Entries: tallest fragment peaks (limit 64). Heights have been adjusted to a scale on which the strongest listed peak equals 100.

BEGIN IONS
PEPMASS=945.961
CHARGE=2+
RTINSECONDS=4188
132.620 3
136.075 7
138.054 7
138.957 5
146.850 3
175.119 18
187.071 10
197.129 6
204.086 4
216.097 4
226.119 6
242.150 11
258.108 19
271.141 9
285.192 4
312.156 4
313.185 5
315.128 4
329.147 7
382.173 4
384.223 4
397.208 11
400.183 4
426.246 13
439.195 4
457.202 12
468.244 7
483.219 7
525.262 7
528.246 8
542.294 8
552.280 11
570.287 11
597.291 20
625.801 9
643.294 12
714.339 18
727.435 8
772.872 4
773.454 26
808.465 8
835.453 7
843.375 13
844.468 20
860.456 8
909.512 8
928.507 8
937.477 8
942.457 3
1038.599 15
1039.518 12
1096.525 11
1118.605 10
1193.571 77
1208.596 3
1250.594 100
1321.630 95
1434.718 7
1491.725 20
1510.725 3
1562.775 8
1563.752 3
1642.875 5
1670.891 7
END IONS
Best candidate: GEAAAGIAGPGPVEAGC(+57.02)PGPR
Confidence in the match: near certain
Other possibilities: none close
Formula: C79H127N25O27S
Theoretical neutral mass: 1889.9054 Da
Intensity explained: 70%
Backbone bonds with an ion: 15 of 20
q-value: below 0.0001
Stretches of unproven order: G1-E2, G11-P12, G16-C17, P18-P20
Fragment ions: 175.12 = y(1) | 187.07 = b(2) | 197.13 = internal PV | 226.12 = internal AGP | 242.15 = internal AGI | 258.11 = b(3) | 271.14 = internal AAAG | 313.19 = internal AAGI | 329.15 = b(4) | 382.17 = b(5)-H2O | 397.21 = internal PVEA | 400.18 = b(5) | 426.25 = y(4) | 439.20 = b(6)-H2O | 457.20 = b(6) | 542.29 = a(7) | 552.28 = b(7)-H2O | 570.29 = b(7) | 597.29 = y(12)++ | 625.80 = y(13)++ | 643.29 = y(6) | 714.34 = y(7) | 843.38 = y(8) | 942.46 = y(9) | 1096.53 = y(11) | 1193.57 = y(12) | 1250.59 = y(13) | 1321.63 = y(14) | 1434.72 = y(15) | 1491.73 = y(16) | 1562.78 = y(17)

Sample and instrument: In terms of species, the sample is from Mus musculus. Sample conditions: genotype: wild type. Protease: trypsin. Spectra were acquired by HCD fragmentation; the instrument was Q Exactive Plus.